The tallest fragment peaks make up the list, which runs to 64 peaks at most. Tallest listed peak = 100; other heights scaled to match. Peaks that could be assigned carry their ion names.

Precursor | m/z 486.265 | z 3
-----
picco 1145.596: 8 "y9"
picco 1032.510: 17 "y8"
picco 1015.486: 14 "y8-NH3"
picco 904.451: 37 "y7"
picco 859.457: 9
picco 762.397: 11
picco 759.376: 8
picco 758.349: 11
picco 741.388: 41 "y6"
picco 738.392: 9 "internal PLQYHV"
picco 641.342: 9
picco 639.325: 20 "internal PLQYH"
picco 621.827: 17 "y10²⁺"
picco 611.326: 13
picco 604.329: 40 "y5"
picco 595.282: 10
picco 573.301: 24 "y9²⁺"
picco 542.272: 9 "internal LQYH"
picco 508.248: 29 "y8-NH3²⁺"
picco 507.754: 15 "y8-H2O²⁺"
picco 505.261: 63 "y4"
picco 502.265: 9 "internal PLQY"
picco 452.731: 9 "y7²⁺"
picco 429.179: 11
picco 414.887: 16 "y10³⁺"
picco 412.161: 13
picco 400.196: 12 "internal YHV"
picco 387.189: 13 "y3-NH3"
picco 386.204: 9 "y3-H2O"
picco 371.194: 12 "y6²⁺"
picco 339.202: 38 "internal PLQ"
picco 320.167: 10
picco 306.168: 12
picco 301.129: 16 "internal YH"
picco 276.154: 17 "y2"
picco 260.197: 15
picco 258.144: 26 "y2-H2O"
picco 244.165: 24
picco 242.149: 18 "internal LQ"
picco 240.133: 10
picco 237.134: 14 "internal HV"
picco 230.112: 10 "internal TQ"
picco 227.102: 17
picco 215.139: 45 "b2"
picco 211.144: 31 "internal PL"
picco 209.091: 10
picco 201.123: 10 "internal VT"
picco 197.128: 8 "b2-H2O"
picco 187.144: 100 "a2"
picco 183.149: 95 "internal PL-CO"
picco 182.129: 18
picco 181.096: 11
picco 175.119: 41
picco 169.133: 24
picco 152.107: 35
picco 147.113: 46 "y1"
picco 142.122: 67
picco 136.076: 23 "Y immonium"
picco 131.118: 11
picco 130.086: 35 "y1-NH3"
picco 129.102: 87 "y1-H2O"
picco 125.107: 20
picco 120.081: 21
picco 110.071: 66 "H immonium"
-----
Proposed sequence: LTPLQYHVTQEK (prob. 0.99)
Mods: none
Molecular formula: C66H105N17O20
Calculated mass: 1455.7722 Da
Bonds covered: 9 of 11
Source protein: Methionine-R-sulfoxide reductase B3, mitochondrial (Msrb3, Q8BU85)
Location: 114-125
Taxon: Mus musculus
Neutral mass: 1455.773 Da
Order not fixed by the main ion series: L1-T2, T9-Q10

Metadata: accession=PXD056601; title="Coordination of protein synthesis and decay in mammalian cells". Material from Mus musculus was analysed. The proteins underwent trypsin digestion. Note that the data were acquired on Orbitrap Exploris 480 with HCD fragmentation.